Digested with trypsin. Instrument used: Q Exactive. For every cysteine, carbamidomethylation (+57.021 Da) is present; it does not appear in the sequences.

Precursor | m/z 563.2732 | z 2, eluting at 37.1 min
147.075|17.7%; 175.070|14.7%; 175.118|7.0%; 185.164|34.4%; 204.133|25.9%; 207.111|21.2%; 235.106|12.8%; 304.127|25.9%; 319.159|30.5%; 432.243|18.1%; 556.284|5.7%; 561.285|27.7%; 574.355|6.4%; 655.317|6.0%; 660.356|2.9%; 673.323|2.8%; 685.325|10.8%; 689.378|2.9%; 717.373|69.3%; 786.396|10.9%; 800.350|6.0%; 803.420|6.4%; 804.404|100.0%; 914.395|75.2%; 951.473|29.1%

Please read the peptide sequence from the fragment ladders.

The precursor ion (m/z 563.2732, charge 2+) has a neutral mass of 1124.532 Da.

y series | from C-terminus | start H2O + H+ (19.018):
y2 204.133: +185.115 = a mass that would fit G + K
y3 319.159: +115.026 = tentatively D
y4 432.243: +113.084 = L/I
y5 561.285: +129.042 = E
y6 660.356: +99.071 = V
y7 717.373: +57.017 = G
y8 804.404: +87.031 = S
y9 951.473: +147.069 = F
From the last y ion to the intact peptide (MH+): 174.07 = tentatively S + S

Reading, N- to C-terminus: {174.07}FSGVEL{115.026}{185.115} (unresolved stretches are given as masses). Leu and Ile weigh the same, so both are written L.

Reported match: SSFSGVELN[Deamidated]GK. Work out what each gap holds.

SS accounts for the 174.07 gap (calc. 174.064).
N[Deamidated] accounts for the 115.026 gap (calc. 115.027).
GK accounts for the 185.115 gap (calc. 185.116).
The whole peptide comes to 1124.535 Da, against 1124.532 measured.

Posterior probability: 99%
Ions assigned: y2 (204.133), y3 (319.159), y4 (432.243), y5 (561.285), y6 (660.356), y7 (717.373), y8 (804.404), y9 (951.473), b2 (175.070), y8-H2O (786.396), b3-H2O (304.127), a2 (147.075), int(SF-CO) (207.111), int(SF) (235.106)